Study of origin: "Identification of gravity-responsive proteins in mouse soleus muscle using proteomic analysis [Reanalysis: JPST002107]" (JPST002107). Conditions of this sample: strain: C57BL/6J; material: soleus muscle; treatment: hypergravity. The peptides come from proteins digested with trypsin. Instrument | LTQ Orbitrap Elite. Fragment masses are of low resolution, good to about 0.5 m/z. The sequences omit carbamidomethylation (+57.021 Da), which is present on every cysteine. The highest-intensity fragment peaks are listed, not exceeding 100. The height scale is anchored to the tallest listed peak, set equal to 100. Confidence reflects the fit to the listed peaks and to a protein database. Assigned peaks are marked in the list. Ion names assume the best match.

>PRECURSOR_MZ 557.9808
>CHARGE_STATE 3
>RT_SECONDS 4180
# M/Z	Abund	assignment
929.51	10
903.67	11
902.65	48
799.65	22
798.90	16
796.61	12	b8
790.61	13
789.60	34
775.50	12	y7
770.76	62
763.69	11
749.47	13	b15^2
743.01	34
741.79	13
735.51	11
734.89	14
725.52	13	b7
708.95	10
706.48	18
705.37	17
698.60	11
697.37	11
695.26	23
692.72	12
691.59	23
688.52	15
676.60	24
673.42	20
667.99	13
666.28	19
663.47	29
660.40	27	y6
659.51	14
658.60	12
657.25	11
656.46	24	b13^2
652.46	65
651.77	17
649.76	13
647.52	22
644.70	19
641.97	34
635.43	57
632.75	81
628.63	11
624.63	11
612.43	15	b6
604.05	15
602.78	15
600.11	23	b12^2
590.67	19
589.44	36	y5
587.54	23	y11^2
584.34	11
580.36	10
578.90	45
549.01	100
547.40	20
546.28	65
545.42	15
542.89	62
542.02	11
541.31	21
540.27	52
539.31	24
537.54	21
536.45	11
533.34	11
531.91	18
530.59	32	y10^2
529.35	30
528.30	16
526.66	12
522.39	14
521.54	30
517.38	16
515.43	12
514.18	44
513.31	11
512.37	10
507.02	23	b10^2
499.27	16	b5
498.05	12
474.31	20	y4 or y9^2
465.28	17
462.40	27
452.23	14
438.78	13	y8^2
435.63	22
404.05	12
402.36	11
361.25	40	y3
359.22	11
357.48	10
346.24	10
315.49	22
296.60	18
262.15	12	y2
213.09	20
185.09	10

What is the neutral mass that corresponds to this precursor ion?
It comes to 1670.921 Da, via (m/z − 1.00728) × 3.

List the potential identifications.
GKVVDLLATDADIVSR, probability 0.99

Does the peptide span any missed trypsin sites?
No cut occurred after K2, so the count is 1.